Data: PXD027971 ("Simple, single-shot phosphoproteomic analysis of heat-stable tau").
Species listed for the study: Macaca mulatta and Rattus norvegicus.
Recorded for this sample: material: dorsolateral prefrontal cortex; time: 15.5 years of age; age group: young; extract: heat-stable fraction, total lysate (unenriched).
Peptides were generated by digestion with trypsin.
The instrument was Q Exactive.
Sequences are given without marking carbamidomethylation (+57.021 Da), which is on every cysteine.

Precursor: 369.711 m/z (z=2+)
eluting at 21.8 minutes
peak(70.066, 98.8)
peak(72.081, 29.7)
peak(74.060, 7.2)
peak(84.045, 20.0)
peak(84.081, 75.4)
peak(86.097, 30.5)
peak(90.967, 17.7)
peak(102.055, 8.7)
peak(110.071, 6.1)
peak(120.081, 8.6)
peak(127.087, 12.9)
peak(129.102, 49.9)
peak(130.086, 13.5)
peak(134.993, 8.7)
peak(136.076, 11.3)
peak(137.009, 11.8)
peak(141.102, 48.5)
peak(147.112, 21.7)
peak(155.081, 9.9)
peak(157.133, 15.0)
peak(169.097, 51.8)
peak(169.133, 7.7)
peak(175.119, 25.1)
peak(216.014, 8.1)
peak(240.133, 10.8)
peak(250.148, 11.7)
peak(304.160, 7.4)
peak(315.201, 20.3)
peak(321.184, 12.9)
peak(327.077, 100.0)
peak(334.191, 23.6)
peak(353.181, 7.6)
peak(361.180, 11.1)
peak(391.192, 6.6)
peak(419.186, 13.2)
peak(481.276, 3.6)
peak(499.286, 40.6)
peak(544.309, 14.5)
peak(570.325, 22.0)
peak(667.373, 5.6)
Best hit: APAPSPAK
Confidence: 0.95
Elemental formula: C33H55N9O10
Backbone bonds with an ion: 5 of 7
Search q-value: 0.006
Residues the ladder does not order: P4-S5, P6-A7
Identified fragments:
- y1, 147.112
- y3, 315.201
- y5, 499.286
- y5++, 250.148
- y6, 570.325
- y7, 667.373
- y7++, 334.191
- b2, 169.097
- b3, 240.133
- y1-H2O, 129.102
- y1-NH3, 130.086
- y5-H2O, 481.276
- a2, 141.102
- internal-PAPS, 353.181
- P immonium, 70.066
- K-NH3 immonium, 84.081